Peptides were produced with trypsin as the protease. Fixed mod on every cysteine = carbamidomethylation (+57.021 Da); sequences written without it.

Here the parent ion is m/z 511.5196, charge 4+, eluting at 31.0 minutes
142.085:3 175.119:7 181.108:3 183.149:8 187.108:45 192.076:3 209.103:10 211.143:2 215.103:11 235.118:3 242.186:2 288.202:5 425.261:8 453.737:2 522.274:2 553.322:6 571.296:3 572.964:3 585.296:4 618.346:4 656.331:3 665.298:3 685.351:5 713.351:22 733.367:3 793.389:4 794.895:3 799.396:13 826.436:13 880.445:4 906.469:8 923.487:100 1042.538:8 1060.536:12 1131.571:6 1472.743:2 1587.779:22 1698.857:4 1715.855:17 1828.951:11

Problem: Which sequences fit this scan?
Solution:
1. DVIKDNNLAHPLCQHLR: 0.99

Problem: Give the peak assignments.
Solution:
175.119,y1 +R
288.202,y2 +L
425.261,y3 +H
553.322,y4 +Q
713.351,y5 +C
826.436,y6 +L
923.487,y7 +P
1060.536,y8 +H
1131.571,y9 +A
1472.743,y12 +NNL
1587.779,y13 +D
1715.855,y14 +K
1828.951,y15 +I
215.103,b2 +DV
685.351,b6
799.396,b7 +N
906.469,y7-NH3
453.737,y7-NH3^2
1698.857,y14-NH3
187.108,a2
181.108,int(AH-CO)
183.149,int(PL-CO)
209.103,int(AH)
211.143,int(PL)
235.118,int(HP)
242.186,int(IK)

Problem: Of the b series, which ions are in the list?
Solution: b2, b6 and b7.

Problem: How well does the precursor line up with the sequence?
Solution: The m/z calculates to 511.5193, so the error is +0.6 ppm.